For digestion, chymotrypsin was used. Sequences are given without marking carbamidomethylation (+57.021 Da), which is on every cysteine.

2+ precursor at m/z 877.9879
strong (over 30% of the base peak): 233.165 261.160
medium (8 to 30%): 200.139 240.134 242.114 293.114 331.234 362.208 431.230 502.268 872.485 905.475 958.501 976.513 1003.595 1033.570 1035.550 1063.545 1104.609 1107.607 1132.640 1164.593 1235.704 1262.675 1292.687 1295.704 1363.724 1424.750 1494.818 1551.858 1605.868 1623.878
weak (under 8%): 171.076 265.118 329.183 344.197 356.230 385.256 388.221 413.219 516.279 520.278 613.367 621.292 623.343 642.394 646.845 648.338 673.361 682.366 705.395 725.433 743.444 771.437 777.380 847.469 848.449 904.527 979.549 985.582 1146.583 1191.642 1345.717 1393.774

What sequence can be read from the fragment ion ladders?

The neutral mass of the precursor (m/z 877.9879, 2+) is 1753.961 Da.

We read the y series from the C-terminus, starting from water plus a proton (19.018):
y(n) 331.234: +312.216 = perhaps R + R
y(n) 623.343: +292.109 = possibly E + Y
y(n) 979.549: +356.206 = an unread stretch
y(n) 1107.607: +128.058 = possibly Q, or A + G
y(n) 1235.704: +128.097 = K
y(n) 1393.774: +158.070 = possibly A + S, or G + T
y(n) 1494.818: +101.044 = T
The whole peptide (MH+) lies 260.15 above the last y ion, matching possibly F + L/I

b ladder from the N-terminus, baseline proton = 1.007:
b2 261.160: +260.153 = possibly F + L/I
b3 362.208: +101.048 = T
b5 520.278: +158.070 = possibly A + S, or G + T
b7 705.395: +185.117 = possibly G + K
b9 904.527: +199.132 = possibly A + K
b10 1003.595: +99.068 = V
b11 1132.640: +129.045 = E
b12 1295.704: +163.064 = Y
b13 1424.750: +129.046 = E
b15 1623.878: +199.128 = possibly A + K
Last b ion to MH+ minus water: 113.08 = L/I

b 705.395 plus y 1107.607 differs from the neutral mass plus two protons by 57.03 = G
b 705.395 plus y 979.549 differs from the neutral mass plus two protons by 71.03 = A
b 904.527 plus y 979.549 differs from the neutral mass plus two protons by 128.10 = K

Partial sequence: <260.153>T<158.070>KGAKVEYE<199.128>L. L is written for L/I.

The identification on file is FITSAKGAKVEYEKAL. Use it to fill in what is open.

The gap of 260.153 is FI, calculated 260.152.
The gap of 158.070 is SA, calculated 158.069.
The gap of 199.128 is KA, calculated 199.132.
The whole peptide comes to 1753.961 Da, against 1753.961 measured.

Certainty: 0.99
Peak annotations:
ion	m/z
int. AK	200.14
a2	233.17
b2	261.16
int. EY-CO	265.12
int. EY	293.11
int. EKA	329.18
y3	331.23
b3-H2O	344.20
int. GAKV	356.23
b3	362.21
int. KGAK	385.26
int. TSAK	388.22
b4-H2O	431.23
b5-H2O	502.27
b5	520.28
y5	623.34
b7	705.40
b9	904.53
y8	979.55
b10-H2O	985.58
b10	1003.60
y10	1107.61
b11	1132.64
y11	1235.70
b12	1295.70
y13	1393.77
b13	1424.75
y14	1494.82
b15-H2O	1605.87
b15	1623.88